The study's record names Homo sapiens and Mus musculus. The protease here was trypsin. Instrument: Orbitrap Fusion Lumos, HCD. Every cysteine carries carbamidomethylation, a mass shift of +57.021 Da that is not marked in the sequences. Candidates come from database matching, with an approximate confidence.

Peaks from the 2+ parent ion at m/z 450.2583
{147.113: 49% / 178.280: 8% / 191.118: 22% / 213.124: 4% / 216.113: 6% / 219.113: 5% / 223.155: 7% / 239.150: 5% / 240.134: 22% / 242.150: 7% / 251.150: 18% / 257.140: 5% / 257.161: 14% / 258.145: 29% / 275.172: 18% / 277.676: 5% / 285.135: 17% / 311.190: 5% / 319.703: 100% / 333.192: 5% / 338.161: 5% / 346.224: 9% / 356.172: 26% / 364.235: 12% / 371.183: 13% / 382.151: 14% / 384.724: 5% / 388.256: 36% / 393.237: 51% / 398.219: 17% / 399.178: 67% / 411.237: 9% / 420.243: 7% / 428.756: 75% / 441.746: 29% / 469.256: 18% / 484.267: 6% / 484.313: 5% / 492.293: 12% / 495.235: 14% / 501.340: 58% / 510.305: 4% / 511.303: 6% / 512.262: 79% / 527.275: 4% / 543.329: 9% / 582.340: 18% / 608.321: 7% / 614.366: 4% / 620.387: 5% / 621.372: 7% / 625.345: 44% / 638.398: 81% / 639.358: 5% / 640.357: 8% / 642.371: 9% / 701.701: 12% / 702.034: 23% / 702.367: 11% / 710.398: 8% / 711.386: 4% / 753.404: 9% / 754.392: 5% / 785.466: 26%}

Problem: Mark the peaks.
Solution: 147.113: y_1; 275.172: y_2; 388.256: y_3; 501.340: y_4; 638.398: y_5; 319.703: y_5(2+); 785.466: y_6; 393.237: y_6(2+); 399.178: b_3; 512.262: b_4; 625.345: b_5; 753.404: b_6; 257.161: y_2-H2O; 258.145: y_2-NH3; 484.313: y_4-NH3; 621.372: y_5-NH3; 311.190: y_5-NH3(2+); 384.724: y_6-NH3(2+); 371.183: a_3; 484.267: a_4; 441.746: precursor-NH3(2+); 223.155: HL-CO internal; 242.150: LQ internal; 251.150: HL internal; 257.140: FH-CO internal; 285.135: FH internal; 364.235: HLL internal; 398.219: FHL internal; 492.293: HLLQ internal; 511.303: FHLL internal

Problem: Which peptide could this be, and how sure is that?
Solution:
1. [Carbamyl]-AFHLLQK, probability 90%

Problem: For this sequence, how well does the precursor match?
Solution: Calculated m/z: 450.2585; error: -0.5 ppm.